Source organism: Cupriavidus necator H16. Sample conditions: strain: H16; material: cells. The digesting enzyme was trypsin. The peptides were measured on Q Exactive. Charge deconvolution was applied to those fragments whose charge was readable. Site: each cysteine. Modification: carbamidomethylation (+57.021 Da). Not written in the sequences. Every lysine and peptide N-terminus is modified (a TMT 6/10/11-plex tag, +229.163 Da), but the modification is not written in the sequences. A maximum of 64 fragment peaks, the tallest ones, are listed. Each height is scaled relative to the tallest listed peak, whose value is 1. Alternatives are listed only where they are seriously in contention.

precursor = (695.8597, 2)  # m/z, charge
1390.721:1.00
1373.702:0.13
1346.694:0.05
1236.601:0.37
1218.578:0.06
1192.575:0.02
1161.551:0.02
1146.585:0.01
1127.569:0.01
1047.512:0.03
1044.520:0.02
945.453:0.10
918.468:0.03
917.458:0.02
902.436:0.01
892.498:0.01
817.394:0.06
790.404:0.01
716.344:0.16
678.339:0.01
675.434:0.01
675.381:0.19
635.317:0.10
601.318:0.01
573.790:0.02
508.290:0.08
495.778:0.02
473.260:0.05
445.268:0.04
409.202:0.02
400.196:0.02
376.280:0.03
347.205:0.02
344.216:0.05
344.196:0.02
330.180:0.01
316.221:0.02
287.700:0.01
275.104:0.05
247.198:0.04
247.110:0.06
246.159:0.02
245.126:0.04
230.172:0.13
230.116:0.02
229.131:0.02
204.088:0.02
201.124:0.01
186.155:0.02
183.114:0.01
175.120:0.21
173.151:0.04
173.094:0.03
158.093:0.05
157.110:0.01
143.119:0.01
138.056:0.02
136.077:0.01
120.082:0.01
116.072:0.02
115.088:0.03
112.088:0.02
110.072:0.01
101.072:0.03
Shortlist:
1. NEQDTQVTAR (99%)
Calculated monoisotopic mass: 1389.7051 Da
Backbone bonds with an ion: 9 of 9
From protein: Hypothetical membrane associated protein (H16_A2492, Q0K8U1)
Position in protein: 278-287
Protein's organism: Cupriavidus necator
Measured neutral mass: 1389.705 Da
Fragment matches: 175.12 = y1 +R | 246.16 = y2 +A | 347.21 = y3 +T | 675.38 = y6 +TQV | 790.40 = y7 +D | 918.47 = y8 +Q | 1047.51 = y9 +E | 344.22 = b1 +N | 473.26 = b2 +E | 601.32 = b3 +Q | 716.34 = b4 +D | 817.39 = b5 +T | 945.45 = b6 +Q | 1044.52 = b7 +V | 157.11 = y1-H2O | 158.09 = y1-NH3 | 229.13 = y2-NH3 | 330.18 = y3-NH3 | 1127.57 = b8-H2O | 316.22 = a1 | 445.27 = a2 | 917.46 = a6 | 1390.72 = precursor | 101.07 = imm Q | 112.09 = imm R-NH3 | 230.17 = tag ion